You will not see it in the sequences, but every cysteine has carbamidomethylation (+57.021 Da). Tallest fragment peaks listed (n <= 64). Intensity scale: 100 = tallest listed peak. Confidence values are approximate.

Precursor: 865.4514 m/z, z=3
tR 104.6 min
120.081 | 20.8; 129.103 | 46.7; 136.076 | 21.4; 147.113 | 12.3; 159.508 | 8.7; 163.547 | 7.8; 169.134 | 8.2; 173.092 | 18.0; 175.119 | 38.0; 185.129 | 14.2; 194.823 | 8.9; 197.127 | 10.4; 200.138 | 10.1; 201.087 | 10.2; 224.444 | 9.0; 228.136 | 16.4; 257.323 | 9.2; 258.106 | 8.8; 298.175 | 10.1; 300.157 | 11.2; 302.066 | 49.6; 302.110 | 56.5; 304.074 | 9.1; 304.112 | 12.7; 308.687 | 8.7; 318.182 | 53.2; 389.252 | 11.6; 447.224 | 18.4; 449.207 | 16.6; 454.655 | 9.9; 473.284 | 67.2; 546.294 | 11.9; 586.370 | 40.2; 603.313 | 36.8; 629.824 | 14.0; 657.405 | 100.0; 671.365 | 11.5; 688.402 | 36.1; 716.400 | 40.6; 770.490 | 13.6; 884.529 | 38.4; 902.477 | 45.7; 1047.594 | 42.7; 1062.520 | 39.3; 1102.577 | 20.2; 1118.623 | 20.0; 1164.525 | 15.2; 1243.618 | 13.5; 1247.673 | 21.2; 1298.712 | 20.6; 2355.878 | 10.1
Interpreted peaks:
y1 +R	175.119
y4 +GQL	473.284
y5 +L	586.370
y6 +A	657.405
y7 +I	770.490
y8 +N	884.529
y9 +Y	1047.594
y10 +A	1118.623
y11 +E	1247.673
b2 +EA	201.087
b10	1062.520
b12-H2O++	629.824
a2	173.092
AI internal	185.129
NI-CO internal	200.138
NI internal	228.136
imm. Y	136.076
Interpretation: EAIKYAEEGAITAEAYNIALGQLR
Certainty: 0.90
Mods: none
Molecular formula: C115H184N30O38
Backbone bonds with an ion: 11 of 23
Measured neutral mass: 2593.332 Da
Residues whose order the peaks leave open: E1-A2, I3-A10, I11-A13, G21-L23

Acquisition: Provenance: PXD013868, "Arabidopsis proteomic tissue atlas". The sample derives from Arabidopsis thaliana. Recorded for this sample: strain: Columbia-0; genotype: wild type. The digesting enzyme was trypsin. Fragmentation by HCD; spectra measured on Q Exactive HF.